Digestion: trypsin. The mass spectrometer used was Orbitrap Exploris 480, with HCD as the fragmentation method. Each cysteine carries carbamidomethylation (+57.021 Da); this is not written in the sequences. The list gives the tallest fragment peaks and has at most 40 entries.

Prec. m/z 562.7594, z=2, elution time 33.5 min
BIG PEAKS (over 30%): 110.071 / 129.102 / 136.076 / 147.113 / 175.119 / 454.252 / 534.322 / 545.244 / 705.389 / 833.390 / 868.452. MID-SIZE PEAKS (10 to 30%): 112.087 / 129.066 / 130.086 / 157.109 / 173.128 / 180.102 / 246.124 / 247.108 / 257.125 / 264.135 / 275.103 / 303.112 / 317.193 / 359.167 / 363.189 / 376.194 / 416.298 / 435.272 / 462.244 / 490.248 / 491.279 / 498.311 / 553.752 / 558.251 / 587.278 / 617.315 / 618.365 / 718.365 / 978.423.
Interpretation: QYDTYHAAR
Conf.: confident, 99%
Calculated monoisotopic mass: 1123.5047 Da; Precursor mass error: -0.4 ppm; Cleavages seen: 6 of 8; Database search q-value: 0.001; Precursor neutral mass: 1123.504 Da; Order not fixed by the main ion series: Q1-Y2
Peak annotations: 110.071 H immonium, 112.087 R-NH3 immonium, 136.076 Y immonium, 157.109 y1-H2O, 175.119 y1, 264.135 a2, 275.103 b2-NH3, 317.193 y3, 454.252 y4, 553.752 prec-H2O++, 617.315 y5, 718.365 y6, 833.390 y7